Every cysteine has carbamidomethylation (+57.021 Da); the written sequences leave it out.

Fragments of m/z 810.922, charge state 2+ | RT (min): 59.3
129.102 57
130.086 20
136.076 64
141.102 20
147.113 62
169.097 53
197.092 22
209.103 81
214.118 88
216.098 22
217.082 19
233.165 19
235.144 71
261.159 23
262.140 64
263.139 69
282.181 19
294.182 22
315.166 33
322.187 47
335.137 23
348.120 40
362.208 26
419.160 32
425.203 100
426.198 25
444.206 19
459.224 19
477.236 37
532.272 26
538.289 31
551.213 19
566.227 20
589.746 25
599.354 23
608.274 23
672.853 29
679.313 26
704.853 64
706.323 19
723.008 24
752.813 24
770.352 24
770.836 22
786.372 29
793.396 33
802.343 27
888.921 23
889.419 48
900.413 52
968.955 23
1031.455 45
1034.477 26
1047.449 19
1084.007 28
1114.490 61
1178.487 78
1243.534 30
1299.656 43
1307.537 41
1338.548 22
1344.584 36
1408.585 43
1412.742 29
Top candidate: AHLSSFDKDNVLFK
Confidence: 0.90
Share of listed intensity explained: 15%
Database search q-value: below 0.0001
Measured neutral mass: 1619.829 Da
Residues the ladder does not order: A1-H2, S4-L12
Fragment annotation: 147.113 -> y1; 294.182 -> y2; 1299.656 -> y11; 1412.742 -> y12; 209.103 -> b2; 322.187 -> b3; 129.102 -> y1-H2O; 130.086 -> y1-NH3
Looks chimeric with: VNTEM[+15.9949]MNTM[+15.9949]IYDK, charge 2, m/z 811.35; its peaks: 214.118 -> b2; 262.140 -> y2; 315.166 -> b3; 425.203 -> y3; 444.206 -> b4; 538.289 -> y4; 786.372 -> y6; 900.413 -> y7; 1031.455 -> y8; 1178.487 -> y9; 1307.537 -> y10; 1408.585 -> y11

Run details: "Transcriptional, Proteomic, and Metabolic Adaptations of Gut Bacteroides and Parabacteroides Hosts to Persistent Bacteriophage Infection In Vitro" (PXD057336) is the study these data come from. The proteins underwent trypsin digestion. For these measurements the instrument was Orbitrap Exploris 480 and fragmentation was done by HCD.